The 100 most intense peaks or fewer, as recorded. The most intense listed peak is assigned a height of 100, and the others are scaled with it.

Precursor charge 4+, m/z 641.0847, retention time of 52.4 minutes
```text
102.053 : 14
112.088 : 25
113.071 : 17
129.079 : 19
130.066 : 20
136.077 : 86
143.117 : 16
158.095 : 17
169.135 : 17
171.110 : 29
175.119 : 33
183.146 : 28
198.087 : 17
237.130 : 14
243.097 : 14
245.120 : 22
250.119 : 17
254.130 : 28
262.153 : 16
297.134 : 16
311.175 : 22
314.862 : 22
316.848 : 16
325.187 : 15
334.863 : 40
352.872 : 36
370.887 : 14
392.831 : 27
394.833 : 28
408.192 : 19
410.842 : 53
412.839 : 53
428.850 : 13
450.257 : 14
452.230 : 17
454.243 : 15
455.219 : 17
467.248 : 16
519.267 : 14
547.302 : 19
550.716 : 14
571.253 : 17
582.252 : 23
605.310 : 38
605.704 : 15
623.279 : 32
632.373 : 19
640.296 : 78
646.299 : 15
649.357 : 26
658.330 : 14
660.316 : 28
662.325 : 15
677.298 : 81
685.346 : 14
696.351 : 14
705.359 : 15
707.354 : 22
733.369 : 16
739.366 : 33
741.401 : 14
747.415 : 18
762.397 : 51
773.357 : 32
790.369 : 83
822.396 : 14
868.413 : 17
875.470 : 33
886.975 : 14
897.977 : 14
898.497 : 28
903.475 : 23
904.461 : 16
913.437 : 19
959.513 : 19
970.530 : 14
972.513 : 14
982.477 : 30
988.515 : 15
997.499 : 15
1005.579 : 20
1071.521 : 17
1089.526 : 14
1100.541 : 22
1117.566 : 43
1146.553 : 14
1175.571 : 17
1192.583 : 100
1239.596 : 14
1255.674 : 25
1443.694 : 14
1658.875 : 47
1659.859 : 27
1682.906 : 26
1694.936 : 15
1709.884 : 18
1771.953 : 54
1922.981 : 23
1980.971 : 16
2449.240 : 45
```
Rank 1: IGANYRDLPVNRPINEVNTYSR 0.90
Modified residues: none | Elemental formula: C111H177N35O35 | Monoisotopic mass: 2560.3146 Da | Precursor mass error: -1.9 ppm | Explained intensity: 32% | Bond coverage: 9 of 21 | Protein: Catalase (Cgl0255, Q8NTQ1) | Position in protein: 347-368 | Species: Corynebacterium glutamicum | Observed mass: 2560.310 Da
What each peak is:
- 175.119: y1
- 262.153: y2
- 739.366: y6
- 868.413: y7
- 982.477: y8
- 1192.583: y10
- 1658.875: y14
- 1771.953: y15
- 171.110: b2
- 790.369: b7
- 903.475: b8
- 452.230: b8++
- 158.095: y1-NH3
- 245.120: y2-NH3
- 408.192: y3-NH3
- 623.279: y5-NH3
- 1175.571: y10-NH3
- 658.330: b6-NH3
- 773.357: b7-NH3
- 143.117: a2
- 875.470: a8
- 325.187: int. PIN
- 112.088: R-NH3 immonium
- 136.077: Y immonium

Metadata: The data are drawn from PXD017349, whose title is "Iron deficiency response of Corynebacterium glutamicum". The origin of the sample is Corynebacterium glutamicum ATCC 13032. Sample details: strain: ATCC 13032; genotype: wild type; material: cells; medium: glucose minimal medium; time: late exponential phase; treatment: regular iron; dose: 36 µM iron. The digesting enzyme was trypsin. The mass spectrometer used for acquisition was TripleTOF 6600.